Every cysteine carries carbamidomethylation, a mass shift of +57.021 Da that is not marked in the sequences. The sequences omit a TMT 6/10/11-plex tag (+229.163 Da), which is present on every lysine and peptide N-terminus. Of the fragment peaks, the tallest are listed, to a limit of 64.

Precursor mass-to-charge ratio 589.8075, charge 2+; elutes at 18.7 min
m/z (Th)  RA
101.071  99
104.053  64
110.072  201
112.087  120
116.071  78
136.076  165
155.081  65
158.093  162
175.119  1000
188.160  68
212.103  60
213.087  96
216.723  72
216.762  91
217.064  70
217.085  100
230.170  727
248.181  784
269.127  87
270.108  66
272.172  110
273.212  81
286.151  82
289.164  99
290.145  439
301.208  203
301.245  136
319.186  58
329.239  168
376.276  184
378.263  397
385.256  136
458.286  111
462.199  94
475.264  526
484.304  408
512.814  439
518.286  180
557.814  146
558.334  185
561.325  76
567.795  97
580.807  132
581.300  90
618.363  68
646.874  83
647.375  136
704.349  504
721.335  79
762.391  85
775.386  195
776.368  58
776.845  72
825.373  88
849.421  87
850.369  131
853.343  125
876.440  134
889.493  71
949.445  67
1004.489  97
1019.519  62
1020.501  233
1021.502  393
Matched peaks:
175.12 y1
475.26 y4
721.34 y6
850.37 y7
329.24 b1
458.29 b2
704.35 b4
775.39 b5
876.44 b6
1004.49 b7
158.09 y1-NH3
286.15 y2-NH3
301.25 a1
561.33 a3
580.81 precursor-H2O^2
581.30 precursor-NH3^2
101.07 imm(Q)
104.05 imm(M)
112.09 imm(R-NH3)
230.17 tag ion
Peptide: VEMDATQR, probability 99%
Mods: only the fixed ones; Elemental formula: C45[13C]4H84N13[15N]O17S; Precursor mass error: +3.4 ppm; Matched intensity: 40%; Backbone bonds with an ion: 6 of 7; From protein: Schlafen family member 5 (Slfn5, A0A096MK60); Residues: 85-92; Species: Rattus norvegicus; Residues whose order the peaks leave open: M3-D4

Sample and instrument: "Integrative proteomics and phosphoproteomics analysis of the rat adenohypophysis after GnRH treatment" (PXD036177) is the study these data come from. Source organism: Rattus norvegicus. Conditions of this sample: material: adenohypophysis; multiplexed conditions: negative control and GnRH (gonadorelin) treated. Protease: trypsin. Acquisition details: instrument Q Exactive HF, fragmentation HCD.